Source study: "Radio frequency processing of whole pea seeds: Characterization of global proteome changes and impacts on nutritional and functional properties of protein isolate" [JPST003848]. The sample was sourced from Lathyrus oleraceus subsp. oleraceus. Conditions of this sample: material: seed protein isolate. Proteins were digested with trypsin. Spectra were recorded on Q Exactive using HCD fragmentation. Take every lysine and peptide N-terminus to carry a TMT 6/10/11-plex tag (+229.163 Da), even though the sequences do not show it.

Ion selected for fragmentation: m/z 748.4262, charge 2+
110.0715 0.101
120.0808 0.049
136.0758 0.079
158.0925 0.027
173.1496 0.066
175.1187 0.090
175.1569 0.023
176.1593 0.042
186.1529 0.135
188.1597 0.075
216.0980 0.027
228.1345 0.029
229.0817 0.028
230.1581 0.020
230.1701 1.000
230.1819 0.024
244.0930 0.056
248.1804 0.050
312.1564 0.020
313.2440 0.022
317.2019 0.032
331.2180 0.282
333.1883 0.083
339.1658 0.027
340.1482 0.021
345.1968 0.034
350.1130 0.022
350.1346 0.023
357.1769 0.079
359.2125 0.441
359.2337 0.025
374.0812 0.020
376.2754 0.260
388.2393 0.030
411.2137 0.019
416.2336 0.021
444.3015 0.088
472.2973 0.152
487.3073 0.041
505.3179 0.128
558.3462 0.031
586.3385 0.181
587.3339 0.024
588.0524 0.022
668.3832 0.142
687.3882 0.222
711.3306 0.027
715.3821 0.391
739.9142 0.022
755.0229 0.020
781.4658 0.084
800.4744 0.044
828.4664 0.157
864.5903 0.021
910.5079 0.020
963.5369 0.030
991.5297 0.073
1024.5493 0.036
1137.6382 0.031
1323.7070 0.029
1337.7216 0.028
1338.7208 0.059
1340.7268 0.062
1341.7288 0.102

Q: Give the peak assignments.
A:
230.17 whole tag
359.21 b1
715.38 b4
331.22 a1
376.28 y1
687.39 a4
586.34 b3
828.47 b5
472.30 b2
668.38 y3
505.32 y2
444.30 a2
781.47 y4
136.08 immonium Y
357.18 int. LNE
991.53 b6
244.09 int. NE
800.47 a5
487.31 y2-H2O
1024.55 y6
1137.64 y7
558.35 a3
963.54 a6
228.13 int. LN
339.17 int. LNE-H2O
216.10 int. NE-CO
739.91 parent-NH3^2
910.51 y5

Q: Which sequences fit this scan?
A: ELNELYEK
ID confidence: almost certain

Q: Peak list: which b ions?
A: b1, b2, b3, b4, b5 and b6.

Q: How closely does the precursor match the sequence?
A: Using the theoretical m/z of 748.4241, one obtains an error of +2.9 ppm.

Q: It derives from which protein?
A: Glutathione peroxidase (KIW84_070258, A0A9D4ZU71, Pisum sativum), residues 79 to 86.